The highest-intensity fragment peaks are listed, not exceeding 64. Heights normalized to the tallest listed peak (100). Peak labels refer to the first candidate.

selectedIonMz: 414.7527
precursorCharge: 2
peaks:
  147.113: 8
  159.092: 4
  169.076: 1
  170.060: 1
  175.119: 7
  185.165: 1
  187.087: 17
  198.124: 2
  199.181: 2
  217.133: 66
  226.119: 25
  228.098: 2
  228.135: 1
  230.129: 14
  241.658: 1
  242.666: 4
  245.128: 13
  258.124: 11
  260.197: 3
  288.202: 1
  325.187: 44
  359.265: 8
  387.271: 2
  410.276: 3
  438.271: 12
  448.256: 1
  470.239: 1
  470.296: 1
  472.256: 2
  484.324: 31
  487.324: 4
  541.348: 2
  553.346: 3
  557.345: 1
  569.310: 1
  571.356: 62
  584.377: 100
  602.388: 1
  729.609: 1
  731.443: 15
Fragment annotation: 147.113 y1 +K, 260.197 y2 +I, 359.265 y3 +V, 487.324 y4 +Q, 584.377 y5 +P, 731.443 y6 +F, 245.128 b2 +PF, 470.239 b4 +PQ, 569.310 b5 +V, 470.296 y4-17, 217.133 a2, 198.124 internal PQ-28, 226.119 internal PQ, 228.135 internal QV, 325.187 internal PQV, 438.271 internal PQVI, 472.256 internal FPQV
Putative peptide: PFPQVIK
Match confidence: near certain
PTMs: none; Calculated monoisotopic mass: 827.4905 Da; Mass error: +0.4 ppm; Intensity explained: 64%; Bond coverage: 6 of 6; Neutral mass: 827.491 Da; Order taken from the database: none

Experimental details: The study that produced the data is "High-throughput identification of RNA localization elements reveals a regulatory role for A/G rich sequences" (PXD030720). The sample was sourced from Mus musculus. Peptides were produced with trypsin as the protease. Instrument for these spectra: Q Exactive HF. The software merged each recognised isotope cluster into one peak at charge 1.